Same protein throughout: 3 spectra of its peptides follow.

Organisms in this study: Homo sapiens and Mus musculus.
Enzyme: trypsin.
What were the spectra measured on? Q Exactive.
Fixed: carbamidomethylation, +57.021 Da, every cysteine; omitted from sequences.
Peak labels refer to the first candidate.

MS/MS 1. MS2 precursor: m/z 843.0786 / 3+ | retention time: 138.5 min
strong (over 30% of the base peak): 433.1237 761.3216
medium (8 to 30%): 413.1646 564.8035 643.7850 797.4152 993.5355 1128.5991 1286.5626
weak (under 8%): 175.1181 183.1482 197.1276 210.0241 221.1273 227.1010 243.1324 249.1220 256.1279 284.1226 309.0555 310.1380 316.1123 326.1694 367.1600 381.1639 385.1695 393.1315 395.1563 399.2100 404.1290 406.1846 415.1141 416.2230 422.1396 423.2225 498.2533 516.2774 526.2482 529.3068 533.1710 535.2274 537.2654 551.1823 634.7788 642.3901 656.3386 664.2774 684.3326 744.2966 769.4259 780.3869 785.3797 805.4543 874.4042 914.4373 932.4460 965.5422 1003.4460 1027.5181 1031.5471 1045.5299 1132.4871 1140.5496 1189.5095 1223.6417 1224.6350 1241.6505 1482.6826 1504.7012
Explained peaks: y(1) at 175.12, y(3) at 406.18, y(4) at 535.23, y(6) at 761.32, y(6)++ at 381.16, y(7) at 874.40, y(8) at 1003.45, y(9) at 1132.49, y(10) at 1189.51, y(11) at 1286.56, y(11)++ at 643.79, y(13) at 1482.68, b(2) at 249.12, b(7) at 785.38, b(8) at 932.45, b(9) at 1045.53, b(11) at 1241.65, y(6)-NH3 at 744.30, y(11)-H2O++ at 634.78, b(8)-H2O at 914.44, b(9)-H2O at 1027.52, b(11)-H2O at 1223.64, b(11)-NH3 at 1224.64, a(2) at 221.13, internal PGE at 284.12, internal PPD at 310.14, internal GEE at 316.11, internal PDL at 326.17, internal PGEE at 413.16, internal PPDL at 423.22, internal PGEEL at 526.25, internal PPDLN at 537.27, internal PPDLNF at 684.33
Top candidate: TFPPDLNFLPVPGEELPEECAR
Match probability: 0.99

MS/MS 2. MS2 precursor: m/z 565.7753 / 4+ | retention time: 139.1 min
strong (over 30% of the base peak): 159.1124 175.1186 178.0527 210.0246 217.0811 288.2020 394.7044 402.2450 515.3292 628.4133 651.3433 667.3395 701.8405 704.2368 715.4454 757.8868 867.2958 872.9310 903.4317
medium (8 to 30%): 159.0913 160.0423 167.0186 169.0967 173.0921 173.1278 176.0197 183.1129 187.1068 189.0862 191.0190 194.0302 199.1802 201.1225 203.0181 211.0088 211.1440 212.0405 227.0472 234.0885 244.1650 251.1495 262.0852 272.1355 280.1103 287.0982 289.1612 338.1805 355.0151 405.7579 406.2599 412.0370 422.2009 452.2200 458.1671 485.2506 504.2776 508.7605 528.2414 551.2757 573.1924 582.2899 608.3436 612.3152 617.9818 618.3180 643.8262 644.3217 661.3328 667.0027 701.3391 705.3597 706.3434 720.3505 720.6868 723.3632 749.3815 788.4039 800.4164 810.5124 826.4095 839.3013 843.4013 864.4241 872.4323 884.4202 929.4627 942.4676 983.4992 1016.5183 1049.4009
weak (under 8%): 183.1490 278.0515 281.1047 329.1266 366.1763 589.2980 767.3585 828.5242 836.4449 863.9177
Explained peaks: y(1) at 175.12, y(2) at 288.20, y(4) at 504.28, y(5) at 651.34, y(6) at 788.40, y(6)++ at 394.70, y(7) at 903.43, y(7)++ at 452.22, y(8) at 1016.52, y(8)++ at 508.76, y(11)++ at 643.83, y(12)++ at 701.34, y(13)++ at 757.89, y(14)++ at 826.41, y(14)+++ at 551.28, y(16)+++ at 617.98, y(17)+++ at 667.00, y(18)+++ at 720.35, b(2) at 262.09, a(2) at 234.09, internal DGN at 287.10, internal SLH at 338.18, internal HLD at 366.18, internal FSLH at 485.25, y(16)+++ isotope at 618.32, y(17)+++ isotope at 667.34, y(12)++ isotope at 701.84, y(18)+++ isotope at 720.69
Top candidate: TCFSLHLDGNVLDHFSELR
Match probability: 0.99

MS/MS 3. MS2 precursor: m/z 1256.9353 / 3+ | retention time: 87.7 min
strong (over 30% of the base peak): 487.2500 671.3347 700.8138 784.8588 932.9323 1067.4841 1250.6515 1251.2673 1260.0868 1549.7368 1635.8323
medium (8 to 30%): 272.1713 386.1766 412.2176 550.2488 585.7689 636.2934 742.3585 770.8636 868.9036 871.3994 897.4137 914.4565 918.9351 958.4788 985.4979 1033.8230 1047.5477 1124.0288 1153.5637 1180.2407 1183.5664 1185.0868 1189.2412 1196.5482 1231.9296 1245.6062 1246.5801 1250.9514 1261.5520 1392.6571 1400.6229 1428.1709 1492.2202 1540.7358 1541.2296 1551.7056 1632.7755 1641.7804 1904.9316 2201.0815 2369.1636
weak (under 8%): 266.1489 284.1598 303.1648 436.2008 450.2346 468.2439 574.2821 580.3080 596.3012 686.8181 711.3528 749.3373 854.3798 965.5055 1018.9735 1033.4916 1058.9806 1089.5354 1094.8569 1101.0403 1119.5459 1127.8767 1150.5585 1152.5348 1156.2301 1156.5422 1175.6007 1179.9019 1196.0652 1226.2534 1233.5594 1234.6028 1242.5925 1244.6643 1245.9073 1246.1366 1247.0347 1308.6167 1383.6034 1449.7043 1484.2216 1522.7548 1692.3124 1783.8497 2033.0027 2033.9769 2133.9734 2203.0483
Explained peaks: y(3) at 303.16, y(5) at 487.25, y(6) at 574.28, y(7) at 671.33, y(9) at 914.46, y(10) at 985.50, y(16) at 1522.75, y(17) at 1635.83, y(20) at 1904.93, y(22) at 2033.00, y(24) at 2201.08, y(24)++ at 1101.04, y(26) at 2369.16, y(26)++ at 1185.09, y(31)++ at 1449.70, y(35)++ at 1692.31, b(3) at 386.18, b(6) at 742.36, b(7) at 871.40, b(7)++ at 436.20, b(9)++ at 550.25, b(10)++ at 585.77, b(11)++ at 636.29, b(12) at 1400.62, b(12)++ at 700.81, b(13)++ at 749.34, b(14)++ at 784.86, b(16)++ at 868.90, b(17)++ at 897.41, b(18)++ at 932.93, b(21) at 2133.97, b(21)++ at 1067.48, b(22)++ at 1124.03, b(23)++ at 1152.53, b(24)++ at 1196.07, b(25)++ at 1260.09, b(26)++ at 1308.62, b(28)++ at 1392.66, b(29)++ at 1428.17, b(30)++ at 1492.22, b(31)++ at 1549.74, b(33)++ at 1641.78, b(7)-NH3 at 854.38, b(12)-NH3 at 1383.60, b(21)-NH3++ at 1058.98, b(31)-H2O++ at 1540.74, b(31)-NH3++ at 1541.23, b(33)-H2O++ at 1632.78, precursor-NH3+++ at 1251.27, internal PAP at 266.15, internal PSV at 284.16, internal AKDP at 412.22, internal PSPSV at 468.24, internal PPAAKD at 580.31, internal PSPSVQ at 596.30
Top candidate: NRDRAEEPMATEPAPAGAPGDLGSQPPAAKDPSPSVQG
Match probability: 0.99

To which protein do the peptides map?
Clustered mitochondria protein homolog (CLUH, O75153, Homo sapiens).

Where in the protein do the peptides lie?
TCFSLHLDGNVLDHFSELR (87-105), TFPPDLNFLPVPGEELPEECAR (569-590), NRDRAEEPMATEPAPAGAPGDLGSQPPAAKDPSPSVQG (1272-1309).

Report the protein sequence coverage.
79 of 1309 residues, which is 6%.